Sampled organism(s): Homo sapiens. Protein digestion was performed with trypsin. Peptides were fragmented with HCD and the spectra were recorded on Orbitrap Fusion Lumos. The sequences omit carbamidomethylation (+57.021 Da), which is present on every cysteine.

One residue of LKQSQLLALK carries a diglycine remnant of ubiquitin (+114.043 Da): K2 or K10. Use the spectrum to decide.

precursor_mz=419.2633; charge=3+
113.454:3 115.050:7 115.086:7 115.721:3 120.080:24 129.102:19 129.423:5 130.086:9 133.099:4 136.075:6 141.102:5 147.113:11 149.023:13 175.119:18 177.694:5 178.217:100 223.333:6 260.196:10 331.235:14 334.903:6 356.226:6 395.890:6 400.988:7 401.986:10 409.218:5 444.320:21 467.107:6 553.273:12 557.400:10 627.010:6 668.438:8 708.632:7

Site: K2. Peptide: LK[+114.0429]QSQLLALK. Modification at K2 explains y1 at 147.113, y3 at 331.235 and y4 at 444.320; modification at K10 does not.

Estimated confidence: almost certain
Matched peaks: y1-H2O (129.10), y1-NH3 (130.09), y1 (147.11), y2 (260.20), y3 (331.24), b2 (356.23), y4 (444.32), y5 (557.40), y6-NH3 (668.44)